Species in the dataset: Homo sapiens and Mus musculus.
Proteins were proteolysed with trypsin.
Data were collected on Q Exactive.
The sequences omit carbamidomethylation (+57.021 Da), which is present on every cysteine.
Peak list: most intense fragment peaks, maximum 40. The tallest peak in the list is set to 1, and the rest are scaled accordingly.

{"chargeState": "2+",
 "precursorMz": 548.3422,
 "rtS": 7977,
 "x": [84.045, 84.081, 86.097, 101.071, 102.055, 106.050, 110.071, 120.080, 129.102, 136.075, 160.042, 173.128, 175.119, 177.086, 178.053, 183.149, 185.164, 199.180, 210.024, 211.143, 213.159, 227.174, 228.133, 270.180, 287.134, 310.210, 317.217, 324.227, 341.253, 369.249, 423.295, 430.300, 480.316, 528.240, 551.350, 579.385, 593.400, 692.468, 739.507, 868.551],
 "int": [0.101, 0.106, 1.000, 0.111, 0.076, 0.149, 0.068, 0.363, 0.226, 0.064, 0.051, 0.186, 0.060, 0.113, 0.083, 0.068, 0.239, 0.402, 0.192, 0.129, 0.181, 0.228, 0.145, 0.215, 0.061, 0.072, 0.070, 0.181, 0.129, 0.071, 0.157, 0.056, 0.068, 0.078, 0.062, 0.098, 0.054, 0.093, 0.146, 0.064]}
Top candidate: VLGVPIIVQAS (almost certain)
Chemical formula: C51H90N12O14; Calculated mass: 1094.6699 Da; Specificity: one end was not made by the enzyme; Residues the ladder does not order: V1-L2, P5-I6, V8-Q9
Interpreted peaks: 84.05 (Imm-Q-NH3); 86.10 (Imm-L/I); 101.07 (Imm-Q); 106.05 (y1); 177.09 (y2); 185.16 (a2); 213.16 (b2); 270.18 (b3); 287.13 (y3-H2O); 310.21 (int(VPI)); 324.23 (int(PII)); 341.25 (a4); 369.25 (b4); 423.30 (int(VPII)); 551.35 (int(PIIVQ)); 579.39 (b6); 692.47 (b7)